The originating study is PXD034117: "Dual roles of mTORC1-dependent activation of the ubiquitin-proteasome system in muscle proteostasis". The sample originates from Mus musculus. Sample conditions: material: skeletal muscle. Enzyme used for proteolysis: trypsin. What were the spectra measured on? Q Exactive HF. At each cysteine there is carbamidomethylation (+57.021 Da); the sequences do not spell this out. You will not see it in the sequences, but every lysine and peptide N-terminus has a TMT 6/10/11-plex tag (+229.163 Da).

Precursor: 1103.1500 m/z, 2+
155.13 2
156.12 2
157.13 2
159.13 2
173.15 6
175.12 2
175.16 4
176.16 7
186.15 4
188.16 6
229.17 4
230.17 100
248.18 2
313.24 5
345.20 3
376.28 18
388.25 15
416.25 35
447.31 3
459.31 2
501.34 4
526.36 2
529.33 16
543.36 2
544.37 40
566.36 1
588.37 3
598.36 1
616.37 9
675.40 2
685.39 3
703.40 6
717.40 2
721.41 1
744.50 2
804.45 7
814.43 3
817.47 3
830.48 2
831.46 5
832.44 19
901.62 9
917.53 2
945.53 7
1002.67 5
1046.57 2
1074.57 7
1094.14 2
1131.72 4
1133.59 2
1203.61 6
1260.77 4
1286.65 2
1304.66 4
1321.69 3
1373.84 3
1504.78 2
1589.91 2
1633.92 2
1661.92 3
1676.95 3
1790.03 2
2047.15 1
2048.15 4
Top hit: WLSSEIEETKPAK (confidence 99%)
Elemental formula: C92[13C]12H168N19[15N]3O29
Precursor mass error: +8.8 ppm
Matched intensity: 83%
Bonds covered: 12 of 12
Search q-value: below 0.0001
Observed mass: 2204.285 Da
Residues the ladder does not order: none
Matched peaks:
155.13 2 ?
156.12 2 ?
157.13 2 ?
159.13 2 ?
173.15 6 ?
175.12 2 ?
175.16 4 ?
176.16 7 ?
186.15 4 ?
188.16 6 ?
229.17 4 ?
230.17 100 intact tag
248.18 2 ?
313.24 5 ?
345.20 3 ?
376.28 18 y1
388.25 15 a1
416.25 35 b1
447.31 3 y2
459.31 2 int. TK
501.34 4 a2
526.36 2 y3-H2O
529.33 16 b2
543.36 2 ?
544.37 40 y3
566.36 1 y6^2
588.37 3 a3
598.36 1 b3-H2O
616.37 9 b3
675.40 2 a4
685.39 3 b4-H2O
703.40 6 b4
717.40 2 int. EETK
721.41 1 ?
744.50 2 ?
804.45 7 a5
814.43 3 b5-H2O
817.47 3 ?
830.48 2 ?
831.46 5 b10^2
832.44 19 b5
901.62 9 y4
917.53 2 a6
945.53 7 b6
1002.67 5 y5
1046.57 2 ?
1074.57 7 b7
1094.14 2 precursor-H2O^2
1131.72 4 y6
1133.59 2 ?
1203.61 6 b8
1260.77 4 y7
1286.65 2 b9-H2O
1304.66 4 b9
1321.69 3 ?
1373.84 3 y8
1504.78 2 ?
1589.91 2 y10
1633.92 2 a10
1661.92 3 b10
1676.95 3 y11
1790.03 2 y12
2047.15 1 ?
2048.15 4 ?